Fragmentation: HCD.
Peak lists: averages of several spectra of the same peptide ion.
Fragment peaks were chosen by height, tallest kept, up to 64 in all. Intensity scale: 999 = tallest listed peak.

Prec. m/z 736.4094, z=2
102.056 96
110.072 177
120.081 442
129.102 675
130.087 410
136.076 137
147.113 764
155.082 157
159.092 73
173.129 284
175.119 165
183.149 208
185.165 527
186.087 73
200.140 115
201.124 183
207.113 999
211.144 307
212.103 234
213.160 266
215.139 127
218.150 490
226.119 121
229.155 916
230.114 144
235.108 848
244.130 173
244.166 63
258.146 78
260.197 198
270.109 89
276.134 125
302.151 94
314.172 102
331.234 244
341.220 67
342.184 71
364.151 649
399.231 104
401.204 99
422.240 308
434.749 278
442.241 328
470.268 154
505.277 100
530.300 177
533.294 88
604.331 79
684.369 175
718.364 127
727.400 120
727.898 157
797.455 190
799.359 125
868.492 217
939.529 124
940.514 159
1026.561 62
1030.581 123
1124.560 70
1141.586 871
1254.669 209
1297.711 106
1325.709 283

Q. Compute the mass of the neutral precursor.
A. Mass (neutral) 1470.804 Da, computed as (m/z − 1.00728) × 2.

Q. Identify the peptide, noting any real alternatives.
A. RGLDIELAASDLAK, 99%

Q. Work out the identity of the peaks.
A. 1141.59 -> b11, 147.11 -> y1, 129.10 -> y1-H2O, 218.15 -> y2, 130.09 -> y1-NH3, 442.24 -> b4, 1325.71 -> b13, 434.75 -> b8^2, 331.23 -> y3, 212.10 -> int. AAS-H2O, 868.49 -> b8, 1254.67 -> b12, 797.46 -> b7, 201.12 -> y2-NH3, 684.37 -> b6, 727.90 -> precursor-NH3^2, 470.27 -> b9^2, 230.11 -> int. AAS, 939.53 -> b9, 1030.58 -> y10, 727.40 -> precursor-H2O^2, 200.14 -> y2-H2O, 1297.71 -> y13-H2O, 399.23 -> b7^2, 314.17 -> int. ELA, 102.06 -> imm E, 533.29 -> y5, 604.33 -> y6, 1124.56 -> b11-NH3, 1026.56 -> b10